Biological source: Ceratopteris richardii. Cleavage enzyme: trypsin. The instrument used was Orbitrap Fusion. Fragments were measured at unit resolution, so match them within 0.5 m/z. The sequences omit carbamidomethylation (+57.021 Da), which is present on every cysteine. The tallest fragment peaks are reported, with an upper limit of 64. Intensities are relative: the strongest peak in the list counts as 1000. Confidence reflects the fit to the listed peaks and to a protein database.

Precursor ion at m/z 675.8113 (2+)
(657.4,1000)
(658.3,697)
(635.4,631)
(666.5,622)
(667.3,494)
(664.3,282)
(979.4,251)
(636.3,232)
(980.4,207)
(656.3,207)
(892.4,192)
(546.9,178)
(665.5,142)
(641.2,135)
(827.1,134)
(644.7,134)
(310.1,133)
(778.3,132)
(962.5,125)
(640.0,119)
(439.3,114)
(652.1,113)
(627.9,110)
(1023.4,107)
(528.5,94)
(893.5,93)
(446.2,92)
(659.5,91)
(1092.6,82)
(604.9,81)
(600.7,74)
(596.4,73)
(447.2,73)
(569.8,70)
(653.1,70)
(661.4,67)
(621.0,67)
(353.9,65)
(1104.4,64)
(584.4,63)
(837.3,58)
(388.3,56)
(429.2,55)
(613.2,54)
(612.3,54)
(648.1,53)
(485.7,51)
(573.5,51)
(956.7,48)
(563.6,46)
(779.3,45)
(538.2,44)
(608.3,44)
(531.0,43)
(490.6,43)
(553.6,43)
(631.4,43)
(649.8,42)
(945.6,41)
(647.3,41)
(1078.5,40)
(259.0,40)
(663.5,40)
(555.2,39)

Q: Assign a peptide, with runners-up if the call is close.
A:
1) EEISNNPQEYK, firm

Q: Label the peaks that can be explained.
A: 259.0 = b2 | 310.1 = y2 | 439.3 = y3 | 546.9 = y9²⁺ | 555.2 = b5-H2O | 647.3 = y5-NH3 | 664.3 = y5 | 666.5 = p-H2O²⁺ | 778.3 = y6 | 779.3 = y6 13C | 892.4 = y7 | 893.5 = y7 13C | 962.5 = y8-NH3 | 979.4 = y8 | 1023.4 = b9-H2O | 1092.6 = y9

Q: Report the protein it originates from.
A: 30S ribosomal protein S13, chloroplastic (KP509_05G059300, A0A8T2UUS1), residues 96 to 106.

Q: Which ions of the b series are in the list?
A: b2.

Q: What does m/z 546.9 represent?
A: The peak at m/z 546.9 is y9²⁺: the last 9 residues (ISNNPQEYK), charge 2+.

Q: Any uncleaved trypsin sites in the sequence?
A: None present.